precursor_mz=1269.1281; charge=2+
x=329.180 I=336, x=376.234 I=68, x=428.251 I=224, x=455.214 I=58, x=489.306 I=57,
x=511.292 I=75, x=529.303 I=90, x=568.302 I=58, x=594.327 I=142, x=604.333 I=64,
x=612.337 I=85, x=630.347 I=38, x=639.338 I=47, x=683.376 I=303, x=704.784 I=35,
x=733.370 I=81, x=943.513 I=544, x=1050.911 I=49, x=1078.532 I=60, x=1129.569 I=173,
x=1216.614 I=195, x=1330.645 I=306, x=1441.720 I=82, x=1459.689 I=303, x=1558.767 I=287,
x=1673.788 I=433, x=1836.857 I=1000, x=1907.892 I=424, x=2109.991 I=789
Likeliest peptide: [+57.0215]-SALVTTAYDVENSGEPIEDLATGK, 35%
Matched peaks: 1836.857 is y17, 2109.991 is y20, 943.513 is y9, 1673.788 is y16, 1907.892 is y18, 329.180 is b3, 1330.645 is y13, 683.376 is b7-H2O, 1459.689 is y14, 1558.767 is y15, 428.251 is b4, 1216.614 is y12, 1129.569 is y11, 529.303 is b5, 612.337 is b6-H2O, 733.370 is y7, 511.292 is b5-H2O, 604.333 is y6, 1078.532 is b10, 568.302 is int PIEDL, 455.214 is int PIED, 489.306 is y5, 639.338 is int PIEDLA, 630.347 is b6

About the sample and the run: Organism of origin: Arabidopsis thaliana. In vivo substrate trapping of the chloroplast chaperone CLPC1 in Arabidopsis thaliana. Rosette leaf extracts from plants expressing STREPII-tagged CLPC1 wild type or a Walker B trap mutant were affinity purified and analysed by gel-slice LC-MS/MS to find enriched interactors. Experimental condition: material: rosette leaf, StrepTactin affinity eluate. Digestion was done with trypsin. Acquisition was done on Q Exactive.